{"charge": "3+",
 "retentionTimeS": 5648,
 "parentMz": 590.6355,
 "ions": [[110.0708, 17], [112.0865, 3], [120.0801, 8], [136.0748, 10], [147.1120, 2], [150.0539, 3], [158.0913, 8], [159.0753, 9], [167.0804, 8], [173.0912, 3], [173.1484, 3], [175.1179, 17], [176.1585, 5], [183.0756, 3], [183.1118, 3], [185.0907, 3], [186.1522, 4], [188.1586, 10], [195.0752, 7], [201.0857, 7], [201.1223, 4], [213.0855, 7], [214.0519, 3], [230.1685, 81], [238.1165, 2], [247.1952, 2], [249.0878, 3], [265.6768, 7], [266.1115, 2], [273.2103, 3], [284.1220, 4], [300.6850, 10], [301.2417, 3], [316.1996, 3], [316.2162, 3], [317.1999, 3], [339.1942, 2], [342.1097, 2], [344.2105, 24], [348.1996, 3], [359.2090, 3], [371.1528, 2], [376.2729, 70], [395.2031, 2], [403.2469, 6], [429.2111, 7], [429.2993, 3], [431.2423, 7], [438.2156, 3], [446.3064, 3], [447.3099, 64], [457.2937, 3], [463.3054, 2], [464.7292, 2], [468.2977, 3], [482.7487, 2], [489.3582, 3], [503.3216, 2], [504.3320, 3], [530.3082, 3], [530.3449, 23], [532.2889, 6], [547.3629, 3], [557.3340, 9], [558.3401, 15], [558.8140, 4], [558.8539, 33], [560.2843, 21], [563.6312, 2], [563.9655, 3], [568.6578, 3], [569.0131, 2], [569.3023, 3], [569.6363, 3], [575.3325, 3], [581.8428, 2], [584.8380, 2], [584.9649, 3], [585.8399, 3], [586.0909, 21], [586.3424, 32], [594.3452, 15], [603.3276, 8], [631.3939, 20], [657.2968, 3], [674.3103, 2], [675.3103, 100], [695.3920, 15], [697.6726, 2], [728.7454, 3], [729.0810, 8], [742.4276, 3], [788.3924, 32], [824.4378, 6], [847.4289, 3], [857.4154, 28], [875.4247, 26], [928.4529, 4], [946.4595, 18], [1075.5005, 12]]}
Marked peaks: [(675.3103, "b4"), (230.1685, "intact tag"), (376.2729, "y1"), (447.3099, "y2"), (788.3924, "b5"), (857.4154, "b6-H2O"), (875.4247, "b6"), (344.2105, "b1"), (530.3449, "y3-CH4SO"), (560.2843, "b3"), (631.3939, "y4-CH4SO"), (946.4595, "b7"), (594.3452, "y3"), (695.3920, "y4"), (1075.5005, "b8"), (159.0753, "internal SA"), (431.2423, "b2"), (201.0857, "internal AE"), (532.2889, "a3"), (403.2469, "a2"), (824.4378, "y5"), (928.4529, "b7-H2O"), (201.1223, "internal LS"), (348.1996, "y4^2"), (657.2968, "b4-H2O"), (569.6363, "precursor-CH4SO^3 13C"), (249.0878, "internal TM[Oxidation]"), (173.0912, "internal AE-CO"), (316.2162, "a1"), (847.4289, "a6"), (569.3023, "precursor-CH4SO^3"), (183.0756, "internal AE-H2O"), (183.1118, "internal LS-H2O"), (316.1996, "y4-CH4SO^2"), (429.2993, "y2-H2O"), (339.1942, "y4-H2O^2"), (482.7487, "y7-H2O^2")]
Possible sequences:
* [TMT6plex]-NSEDLSAETM[Oxidation]AK[TMT6plex] (99%)
Monoisotopic mass: 1768.8919 Da
Precursor mass error: -4.1 ppm
Explained intensity: 64%
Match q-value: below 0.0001
Precursor neutral mass: 1768.885 Da

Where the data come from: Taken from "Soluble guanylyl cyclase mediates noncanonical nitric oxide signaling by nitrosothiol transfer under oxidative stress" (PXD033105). Species listed for the study: Mus musculus and Rattus norvegicus. For digestion, trypsin was used. The spectra were recorded on Q Exactive HF.